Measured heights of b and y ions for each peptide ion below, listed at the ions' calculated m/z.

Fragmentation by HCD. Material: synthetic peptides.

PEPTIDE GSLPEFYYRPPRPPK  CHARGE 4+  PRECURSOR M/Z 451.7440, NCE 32
145.061 5 b2
147.113 4 y1
171.113 1 y3^2
244.166 3 y2
258.145 1 b3
341.218 9 y3
346.216 2 y6^2
391.889 1 y9^3
424.267 2 y7^2
440.912 2 y10^3
505.798 10 y8^2
516.277 39 y12^3
587.330 25 y9^2
594.372 1 y5
631.309 1 b6
660.864 100 y10^2
691.425 15 y6
725.385 96 y11^2
773.912 12 y12^2

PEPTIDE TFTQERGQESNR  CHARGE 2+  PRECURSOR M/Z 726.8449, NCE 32
175.119 100 y1
249.123 53 b2
376.194 97 y3
423.712 76 y7^2
552.263 24 y9^2
602.787 22 y10^2
676.321 23 y11^2
690.317 64 y6
763.373 28 b6
1077.496 52 b9
1278.571 57 b11

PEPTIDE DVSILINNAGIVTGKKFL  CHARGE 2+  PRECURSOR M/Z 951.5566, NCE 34
215.103 56 b2
279.170 11 y2
302.135 100 b3
407.265 27 y3
415.219 59 b4
528.303 47 b5
535.360 9 y4
592.382 24 y5
631.367 4 y12^2
641.387 6 b6
687.909 6 y13^2
693.429 35 y6
744.451 10 y14^2
792.498 27 y7
800.993 2 y15^2
844.509 6 y16^2
905.582 4 y8
940.510 5 b9
962.603 23 y9
997.531 2 b10
1033.641 15 y10
1147.683 17 y11
1261.726 44 y12
1374.810 25 y13
1487.894 8 y14

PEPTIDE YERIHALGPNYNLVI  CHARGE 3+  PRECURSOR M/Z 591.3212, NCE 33
132.102 14 y1
231.170 6 y2
385.701 4 b6^2
449.214 3 b3
470.754 7 b8^2
562.298 7 b4
576.301 44 b10^2
657.833 32 b11^2
699.357 6 b5
714.855 100 b12^2
770.394 9 b6
771.397 34 b13^2
883.478 19 b7
940.500 7 b8

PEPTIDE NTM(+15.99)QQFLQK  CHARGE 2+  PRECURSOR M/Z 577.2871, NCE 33
147.113 99 y1
216.098 50 b2
275.171 77 y2
363.133 20 b3
388.255 82 y3
396.224 2 y6^2
469.742 14 y7^2
491.192 14 b4
520.266 9 y8^2
535.324 100 y4
619.250 15 b5
663.382 65 y5
766.319 9 b6
791.441 88 y6
938.476 57 y7
1039.524 4 y8

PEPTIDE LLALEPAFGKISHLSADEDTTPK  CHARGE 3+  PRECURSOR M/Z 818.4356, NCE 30
147.113 5 y1
227.175 39 b2
244.166 30 y2
298.213 46 b3
345.213 4 y3
411.297 5 b4
446.261 7 y4
690.330 7 y6
799.905 5 y15^2
873.439 8 y16^2
957.484 100 y18^2
963.427 9 y9
1022.005 11 y19^2
1076.511 9 y10
1078.547 13 y20^2
1114.066 24 y21^2

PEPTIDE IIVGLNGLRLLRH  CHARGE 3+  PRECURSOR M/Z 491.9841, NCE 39
156.077 65 y1
227.175 36 b2
312.178 3 y2
383.265 1 b4
425.262 3 y3
432.780 1 y7^2
468.803 1 b9^2
489.801 3 y8^2
538.346 8 y4
546.343 4 y9^2
574.854 40 y10^2
624.388 100 y11^2
680.930 16 y12^2
936.599 8 b9
978.596 1 y8
1049.683 1 b10

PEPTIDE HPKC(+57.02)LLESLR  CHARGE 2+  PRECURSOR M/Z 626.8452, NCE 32
175.119 26 y1
235.119 100 b2
375.235 15 y3
504.278 8 y4
509.789 20 y8^2
558.316 79 y9^2
617.362 11 y5
730.446 18 y6
890.476 88 y7
1018.571 92 y8
1115.624 59 y9

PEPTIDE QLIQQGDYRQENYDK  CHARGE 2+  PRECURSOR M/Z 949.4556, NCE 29
147.113 28 y1
242.150 100 b2
262.140 37 y2
355.234 34 b3
539.246 30 y4
772.342 32 y12^2
828.884 97 y13^2
885.426 43 y14^2
1115.512 82 y8
1287.560 94 y10
1359.665 37 b11
1415.619 30 y11
1543.677 47 y12
1656.761 37 y13